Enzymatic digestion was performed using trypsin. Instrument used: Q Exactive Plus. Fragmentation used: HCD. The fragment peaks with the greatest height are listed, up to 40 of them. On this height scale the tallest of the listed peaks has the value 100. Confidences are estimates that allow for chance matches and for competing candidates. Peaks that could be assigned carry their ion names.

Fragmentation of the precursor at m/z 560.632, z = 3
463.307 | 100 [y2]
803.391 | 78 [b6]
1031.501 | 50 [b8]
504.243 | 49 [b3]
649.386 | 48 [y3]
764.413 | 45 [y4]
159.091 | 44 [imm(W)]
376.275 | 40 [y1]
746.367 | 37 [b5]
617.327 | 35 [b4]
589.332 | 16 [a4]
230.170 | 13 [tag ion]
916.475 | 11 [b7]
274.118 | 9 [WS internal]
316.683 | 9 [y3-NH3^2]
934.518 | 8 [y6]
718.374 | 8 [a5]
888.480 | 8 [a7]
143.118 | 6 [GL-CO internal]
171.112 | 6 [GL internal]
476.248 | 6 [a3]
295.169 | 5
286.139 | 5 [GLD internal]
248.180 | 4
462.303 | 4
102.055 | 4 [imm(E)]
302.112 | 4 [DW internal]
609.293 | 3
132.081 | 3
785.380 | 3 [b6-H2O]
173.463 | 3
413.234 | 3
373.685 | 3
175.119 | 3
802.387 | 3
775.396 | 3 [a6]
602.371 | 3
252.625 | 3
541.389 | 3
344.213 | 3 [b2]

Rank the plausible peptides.
[TMT6plex]-GGC[Carbamidomethyl]IEGLDWSK[TMT6plex] - 99%

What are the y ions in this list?
y1, y2, y3, y4 and y6.

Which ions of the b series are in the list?
b2, b3, b4, b5, b6, b7 and b8.